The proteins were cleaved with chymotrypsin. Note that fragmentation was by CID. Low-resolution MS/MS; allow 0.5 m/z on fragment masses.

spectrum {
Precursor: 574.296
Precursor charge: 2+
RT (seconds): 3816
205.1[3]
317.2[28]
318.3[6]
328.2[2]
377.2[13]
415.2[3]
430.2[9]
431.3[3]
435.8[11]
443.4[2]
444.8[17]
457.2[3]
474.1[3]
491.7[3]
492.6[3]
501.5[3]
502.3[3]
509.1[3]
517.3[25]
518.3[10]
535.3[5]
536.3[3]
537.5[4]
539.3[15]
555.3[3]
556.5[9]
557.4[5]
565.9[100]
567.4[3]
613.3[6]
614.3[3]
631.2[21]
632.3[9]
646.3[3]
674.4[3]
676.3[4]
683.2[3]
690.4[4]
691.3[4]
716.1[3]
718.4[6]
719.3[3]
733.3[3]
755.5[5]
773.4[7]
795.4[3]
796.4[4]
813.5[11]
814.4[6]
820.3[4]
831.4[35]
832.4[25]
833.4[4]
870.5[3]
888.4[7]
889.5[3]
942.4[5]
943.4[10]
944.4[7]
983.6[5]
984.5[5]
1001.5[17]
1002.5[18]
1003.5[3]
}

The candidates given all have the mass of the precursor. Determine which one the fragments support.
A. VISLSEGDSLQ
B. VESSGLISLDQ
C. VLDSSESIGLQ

Option C: VLDSSESIGLQ. Counting the matched b and y ions gives 2 for A, 3 for B and 14 for C.

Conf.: confident, 99%
Assigned peaks: {"317.2": "y3", "328.2": "b3", "415.2": "b4", "430.2": "y4", "431.3": "y4 M+1", "502.3": "b5", "517.3": "y5", "518.3": "y5 M+1", "613.3": "b6-H2O", "614.3": "b6-H2O M+1", "631.2": "b6", "632.3": "b6 M+1", "646.3": "y6", "718.4": "b7", "719.3": "b7 M+1", "813.5": "b8-H2O", "814.4": "b8-H2O M+1", "820.3": "y8", "831.4": "b8", "870.5": "b9-H2O", "888.4": "b9", "889.5": "b9 M+1", "983.6": "b10-H2O", "1001.5": "b10"}